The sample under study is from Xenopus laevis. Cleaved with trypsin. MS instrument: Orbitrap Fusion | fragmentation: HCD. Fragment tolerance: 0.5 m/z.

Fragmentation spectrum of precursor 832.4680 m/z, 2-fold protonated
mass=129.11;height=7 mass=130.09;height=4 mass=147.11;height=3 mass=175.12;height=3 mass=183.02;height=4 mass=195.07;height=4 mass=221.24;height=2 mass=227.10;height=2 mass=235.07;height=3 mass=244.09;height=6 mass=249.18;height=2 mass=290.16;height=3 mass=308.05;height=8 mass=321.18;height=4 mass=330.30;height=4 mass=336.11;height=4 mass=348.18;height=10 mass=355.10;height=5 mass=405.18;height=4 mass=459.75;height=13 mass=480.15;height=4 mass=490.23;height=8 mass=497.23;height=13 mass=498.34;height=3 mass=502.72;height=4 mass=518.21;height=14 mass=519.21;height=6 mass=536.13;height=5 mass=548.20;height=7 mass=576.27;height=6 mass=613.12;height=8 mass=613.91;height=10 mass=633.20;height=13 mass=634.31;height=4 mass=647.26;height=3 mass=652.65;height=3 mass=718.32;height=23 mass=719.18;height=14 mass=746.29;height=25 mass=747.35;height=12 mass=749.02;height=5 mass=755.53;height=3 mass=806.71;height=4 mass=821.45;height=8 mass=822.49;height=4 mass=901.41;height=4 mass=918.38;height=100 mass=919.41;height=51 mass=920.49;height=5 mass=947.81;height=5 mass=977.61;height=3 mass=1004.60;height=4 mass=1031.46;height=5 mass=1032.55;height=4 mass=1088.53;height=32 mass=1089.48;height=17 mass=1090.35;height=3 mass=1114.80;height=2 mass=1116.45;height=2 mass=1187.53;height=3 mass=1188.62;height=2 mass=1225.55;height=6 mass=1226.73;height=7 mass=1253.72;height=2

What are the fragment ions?
175.12 y1 +R
497.23 y5
821.45 y9
918.38 y10 +P
459.75 y10++
1031.46 y11 +L
1088.53 y12 +G
1225.55 y13 +H
613.12 y13++
576.27 b5
633.20 b6 +G
746.29 b7 +L
480.15 y5-NH3
901.41 y10-NH3
308.05 b3-H2O
548.20 a5
718.32 a7 or y15++
498.34 y5 iso1
634.31 b6 iso1
747.35 b7 iso1
822.49 y9 iso1
919.41 y10 iso1
1032.55 y11 iso1
1089.48 y12 iso1

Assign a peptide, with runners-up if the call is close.
1) IDPLHGLPPGAVPPGAR 99%

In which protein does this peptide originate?
Proteasome inhibitor PI31 subunit (psmf1.L, Q5XGW2), residues 218 to 234; the same sequence is also encoded elsewhere (other genes: 1).

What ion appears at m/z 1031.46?
What appears at m/z 1031.46 is y11, namely the last 11 residues (LPPGAVPPGAR), charge 1+.

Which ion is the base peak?
Ion: y10. m/z: 918.38. Corresponds to the last 10 residues (PPGAVPPGAR), charge 1+.